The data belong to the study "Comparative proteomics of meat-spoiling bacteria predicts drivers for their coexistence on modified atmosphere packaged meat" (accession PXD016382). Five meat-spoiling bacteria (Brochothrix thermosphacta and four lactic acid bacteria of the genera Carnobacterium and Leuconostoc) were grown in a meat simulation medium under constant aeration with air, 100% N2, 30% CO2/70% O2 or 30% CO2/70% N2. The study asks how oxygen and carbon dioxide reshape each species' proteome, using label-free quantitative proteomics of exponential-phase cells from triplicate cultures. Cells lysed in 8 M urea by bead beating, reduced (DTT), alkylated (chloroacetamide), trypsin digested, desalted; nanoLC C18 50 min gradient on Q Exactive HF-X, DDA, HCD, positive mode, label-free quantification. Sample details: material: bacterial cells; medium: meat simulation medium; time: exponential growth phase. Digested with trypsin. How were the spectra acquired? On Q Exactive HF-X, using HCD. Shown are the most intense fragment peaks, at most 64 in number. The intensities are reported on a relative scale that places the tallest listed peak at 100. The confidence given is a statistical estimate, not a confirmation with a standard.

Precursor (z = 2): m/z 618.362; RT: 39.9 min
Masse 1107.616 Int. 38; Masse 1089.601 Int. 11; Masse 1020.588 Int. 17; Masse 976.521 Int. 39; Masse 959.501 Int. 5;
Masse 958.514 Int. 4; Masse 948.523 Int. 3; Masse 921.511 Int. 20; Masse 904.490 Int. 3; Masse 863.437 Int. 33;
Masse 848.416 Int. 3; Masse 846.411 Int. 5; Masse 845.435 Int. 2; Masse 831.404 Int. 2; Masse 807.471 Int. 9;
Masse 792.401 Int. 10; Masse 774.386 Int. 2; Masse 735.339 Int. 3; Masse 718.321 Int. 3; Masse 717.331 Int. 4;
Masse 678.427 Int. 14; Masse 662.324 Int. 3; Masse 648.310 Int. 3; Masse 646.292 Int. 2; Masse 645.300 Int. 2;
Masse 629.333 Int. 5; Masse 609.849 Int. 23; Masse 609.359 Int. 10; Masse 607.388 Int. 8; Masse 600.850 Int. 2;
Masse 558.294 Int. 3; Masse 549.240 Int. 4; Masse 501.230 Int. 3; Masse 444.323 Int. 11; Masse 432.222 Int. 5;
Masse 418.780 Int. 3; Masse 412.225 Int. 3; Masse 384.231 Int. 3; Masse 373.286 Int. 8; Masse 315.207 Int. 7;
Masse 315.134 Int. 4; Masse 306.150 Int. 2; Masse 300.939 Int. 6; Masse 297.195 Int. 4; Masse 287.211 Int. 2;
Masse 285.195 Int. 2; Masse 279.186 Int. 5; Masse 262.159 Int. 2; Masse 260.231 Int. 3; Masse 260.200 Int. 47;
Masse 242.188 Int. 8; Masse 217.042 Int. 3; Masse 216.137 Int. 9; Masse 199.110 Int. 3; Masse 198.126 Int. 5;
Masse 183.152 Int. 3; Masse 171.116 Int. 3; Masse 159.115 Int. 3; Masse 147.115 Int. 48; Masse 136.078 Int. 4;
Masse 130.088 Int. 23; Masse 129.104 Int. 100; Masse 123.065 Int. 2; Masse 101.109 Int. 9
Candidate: KSVNEAYAILK
Estimated probability: 99%
Mods: none | Molecular formula: C56H94N14O17 | Monoisotopic mass: 1234.6921 Da | Explained intensity: 88% | Taxon: Leuconostoc gelidum | Precursor neutral mass: 1234.709 Da | Residues whose order the peaks leave open: none
Annotated peaks: y1-H2O 129.104; y1 147.115; y2 260.200; b9 976.521; y10 1107.616; b8 863.437; p-NH3++ 609.849; y1-NH3 130.088; y8 921.511; y9 1020.588; y6 678.427; y4 444.323; b10 1089.601; b7 792.401; p-H2O++ 609.359; y7 807.471; a1 101.109; b2 216.137; y3 373.286; y5 607.388; y2-H2O 242.188; b3 315.207; b2-H2O 198.126; b6 629.333; b8-NH3 846.411; b9-NH3 959.501; b8++ 432.222; b9-H2O 958.514; imm Y 136.078; int NEA 315.134; b3-H2O 297.195; b5 558.294; b4-NH3 412.225; a9 948.523; b2-NH3 199.110; y8-NH3 904.490; b7-H2O 774.386; int AYA 306.150; a3 287.211